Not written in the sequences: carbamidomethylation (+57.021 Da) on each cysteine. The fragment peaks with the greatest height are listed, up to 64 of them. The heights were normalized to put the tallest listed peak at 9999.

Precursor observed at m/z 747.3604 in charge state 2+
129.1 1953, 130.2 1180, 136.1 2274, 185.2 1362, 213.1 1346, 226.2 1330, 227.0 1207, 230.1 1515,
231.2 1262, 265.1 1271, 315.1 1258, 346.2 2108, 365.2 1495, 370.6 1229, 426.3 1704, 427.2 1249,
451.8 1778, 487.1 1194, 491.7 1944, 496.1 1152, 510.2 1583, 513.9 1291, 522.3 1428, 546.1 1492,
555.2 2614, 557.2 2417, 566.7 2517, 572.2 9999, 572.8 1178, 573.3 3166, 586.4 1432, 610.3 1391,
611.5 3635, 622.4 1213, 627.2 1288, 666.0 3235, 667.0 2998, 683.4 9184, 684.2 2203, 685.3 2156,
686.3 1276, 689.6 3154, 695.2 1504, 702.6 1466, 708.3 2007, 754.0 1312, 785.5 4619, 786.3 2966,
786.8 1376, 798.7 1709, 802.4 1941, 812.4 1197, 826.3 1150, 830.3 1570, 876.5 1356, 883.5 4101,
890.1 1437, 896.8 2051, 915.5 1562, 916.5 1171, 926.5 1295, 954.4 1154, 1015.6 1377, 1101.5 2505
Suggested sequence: GGDYSVETLPEAQK
Chance of being right: 0.99
Modified residues: none | Share of listed intensity explained: 21% | Backbone bonds with an ion: 7 of 13 | Species: Trichodesmium erythraeum | Order taken from the database: G1-D3, S5-V6, P10-E11, A12-K14
Fragment annotation: 136.1 [immonium Y], 230.1 [b3], 346.2 [y3], 555.2 [y5-NH3], 572.2 [y5], 685.3 [y6], 708.3 [b7], 915.5 [y8], 916.5 [y8 iso1], 1101.5 [y10]

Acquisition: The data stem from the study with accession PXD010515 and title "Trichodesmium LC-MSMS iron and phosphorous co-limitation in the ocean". Taxon: Trichodesmium erythraeum IMS101. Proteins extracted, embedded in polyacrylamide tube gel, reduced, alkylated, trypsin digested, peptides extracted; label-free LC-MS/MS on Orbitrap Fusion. Conditions of this sample: strain: IMS101. Peptides were generated by digestion with trypsin. Spectra from Orbitrap Fusion. Expect fragment mass errors of up to 0.5 m/z.